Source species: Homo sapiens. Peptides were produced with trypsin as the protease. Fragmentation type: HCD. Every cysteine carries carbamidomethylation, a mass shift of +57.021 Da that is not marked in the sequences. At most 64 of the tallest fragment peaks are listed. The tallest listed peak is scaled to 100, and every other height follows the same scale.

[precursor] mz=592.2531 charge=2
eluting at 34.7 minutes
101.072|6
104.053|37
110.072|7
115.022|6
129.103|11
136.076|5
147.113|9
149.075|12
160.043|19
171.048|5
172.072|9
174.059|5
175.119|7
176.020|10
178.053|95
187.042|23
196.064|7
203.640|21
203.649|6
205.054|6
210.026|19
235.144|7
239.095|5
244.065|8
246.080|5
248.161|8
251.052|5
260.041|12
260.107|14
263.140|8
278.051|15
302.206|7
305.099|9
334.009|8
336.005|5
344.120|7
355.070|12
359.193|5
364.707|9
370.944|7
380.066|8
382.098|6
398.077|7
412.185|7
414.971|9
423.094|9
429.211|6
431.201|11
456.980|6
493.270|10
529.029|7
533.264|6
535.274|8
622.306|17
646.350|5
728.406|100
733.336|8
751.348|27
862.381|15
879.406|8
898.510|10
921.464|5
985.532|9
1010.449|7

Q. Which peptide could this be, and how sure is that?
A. (ac)-MMQESGTETK
Chance of being right: 0.99

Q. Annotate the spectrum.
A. 104.053 (immonium M), 751.348 (y7), 622.306 (y6), 862.381 (y8-NH3), 129.103 (y1-H2O), 431.201 (y8-H2O²⁺), 305.099 (b2), 147.113 (y1), 248.161 (y2), 535.274 (y5), 733.336 (y7-H2O), 879.406 (y8), 1010.449 (y9), 101.072 (immonium Q), 359.193 (y3-H2O), 174.059 (b1)

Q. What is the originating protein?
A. Forkhead box protein P1 (FOXP1, Q9H334), residues 1 to 10.